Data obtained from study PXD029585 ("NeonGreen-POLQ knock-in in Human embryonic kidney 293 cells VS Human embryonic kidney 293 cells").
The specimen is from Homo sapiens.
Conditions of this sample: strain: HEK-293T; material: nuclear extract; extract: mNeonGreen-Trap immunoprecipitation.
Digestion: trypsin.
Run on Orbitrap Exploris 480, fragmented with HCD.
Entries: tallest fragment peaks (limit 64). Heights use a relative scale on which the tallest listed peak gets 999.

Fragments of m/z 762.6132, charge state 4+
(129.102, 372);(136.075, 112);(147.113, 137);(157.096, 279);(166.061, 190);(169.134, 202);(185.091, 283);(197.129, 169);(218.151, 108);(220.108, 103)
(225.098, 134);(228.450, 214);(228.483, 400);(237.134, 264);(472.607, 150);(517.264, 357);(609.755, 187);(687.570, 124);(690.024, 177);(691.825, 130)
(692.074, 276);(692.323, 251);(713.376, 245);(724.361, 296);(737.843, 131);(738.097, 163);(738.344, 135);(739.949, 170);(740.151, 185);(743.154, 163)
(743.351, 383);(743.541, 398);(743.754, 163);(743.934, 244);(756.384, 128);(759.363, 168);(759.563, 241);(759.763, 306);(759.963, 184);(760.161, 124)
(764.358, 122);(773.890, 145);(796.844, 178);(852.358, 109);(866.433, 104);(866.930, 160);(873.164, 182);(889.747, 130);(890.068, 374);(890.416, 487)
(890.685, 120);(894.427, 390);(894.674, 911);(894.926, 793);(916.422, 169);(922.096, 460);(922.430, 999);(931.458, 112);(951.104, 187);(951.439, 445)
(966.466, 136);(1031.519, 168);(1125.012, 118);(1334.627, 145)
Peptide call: VPSPPDEHQEAENAVSSGNRDSKVPSEGK
Certainty: good
Modified residues: none | Formula: C125H199N39O50 | Precursor error: +0.3 ppm | Matched intensity: 36% | Source protein: Nucleolar and spindle-associated protein 1 (NUSAP1, Q9BXS6) | Protein positions: 133-161 | Protein's organism: Homo sapiens
Ion assignments: {"y1": 147.113, "y5": 517.264, "y14(2+)": 724.361, "y15(2+)": 773.890, "y17(2+)": 866.433, "y19(2+)": 966.466, "y25(3+)": 889.747, "y26(3+)": 922.096, "y26(4+)": 691.825, "y27(3+)": 951.104, "y28(4+)": 737.843, "b2": 197.129, "b18(2+)": 916.422, "y1-H2O": 129.102, "y18-NH3(2+)": 922.430, "a2": 169.134, "y26(4+)+i": 692.074, "y26(4+)+2i": 692.323, "y28(4+)+i": 738.097, "y28(4+)+2i": 738.344, "y17(2+)+i": 866.930, "y27(3+)+i": 951.439}